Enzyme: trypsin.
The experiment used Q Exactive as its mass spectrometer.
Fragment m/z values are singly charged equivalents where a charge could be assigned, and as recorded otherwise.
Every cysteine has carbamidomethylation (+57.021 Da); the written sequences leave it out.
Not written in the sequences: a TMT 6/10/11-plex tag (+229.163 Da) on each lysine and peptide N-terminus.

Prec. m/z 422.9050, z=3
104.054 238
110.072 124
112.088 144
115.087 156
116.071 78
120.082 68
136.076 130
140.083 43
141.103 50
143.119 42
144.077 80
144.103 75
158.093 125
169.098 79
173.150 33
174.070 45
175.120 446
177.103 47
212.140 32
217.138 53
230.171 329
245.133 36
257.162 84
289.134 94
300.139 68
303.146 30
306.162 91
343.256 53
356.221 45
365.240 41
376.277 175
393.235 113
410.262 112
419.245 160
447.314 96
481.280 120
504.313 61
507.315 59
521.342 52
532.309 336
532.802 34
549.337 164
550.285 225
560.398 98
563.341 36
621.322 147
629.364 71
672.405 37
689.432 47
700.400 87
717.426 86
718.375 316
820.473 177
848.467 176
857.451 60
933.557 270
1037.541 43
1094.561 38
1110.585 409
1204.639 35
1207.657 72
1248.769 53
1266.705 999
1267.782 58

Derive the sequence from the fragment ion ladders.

The precursor sits at m/z 422.9050 with charge 3+, so the neutral mass is 1265.693 Da.

y ladder, read from the C-terminal end, beginning with water plus a proton (19.018):
y1 175.120: +156.102 = R
y2 306.162: +131.042 = M
y3 419.245: +113.083 = L/I
y4 550.285: +131.040 = M
y5 621.322: +71.037 = A
y6 718.375: +97.053 = P
Subtract the last y ion from the whole peptide (MH+): 548.33 = a gap that could be R + Y, after taking off the terminal +229.16

b ions read from the N-terminal end; the starting point is a proton (1.007):
b1 393.235: +392.228 = Y with the terminal +229.16
b2 549.337: +156.102 = R
b4 717.426: +168.089 = a gap that could be A + P
b5 848.467: +131.041 = M
What remains between the final b ion and the whole peptide (MH+, less water)? 400.22 = an unread stretch

The spectrum is assigned to YRPAMLMR, calculated mass 1265.694 Da. The steps do not tell L from I, so the letters chosen there are not shown by the ladders.

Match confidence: confident
Assignments: 104.054 (immonium M), 112.088 (immonium R-NH3), 136.076 (immonium Y), 141.103 (int(PA-CO)), 158.093 (y1-NH3), 169.098 (int(PA)), 175.120 (y1), 217.138 (int(ML-CO)), 230.171 (whole tag), 245.133 (int(ML)), 289.134 (y2-NH3), 300.139 (int(PAM)), 306.162 (y2), 365.240 (a1), 393.235 (b1), 419.245 (y3), 481.280 (b6++), 521.342 (a2), 532.309 (b2-NH3), 549.337 (b2), 550.285 (y4), 621.322 (y5), 629.364 (b3-NH3), 689.432 (a4), 700.400 (b4-NH3), 717.426 (b4), 718.375 (y6), 820.473 (a5), 848.467 (b5), 857.451 (y7-NH3), 1266.705 (p)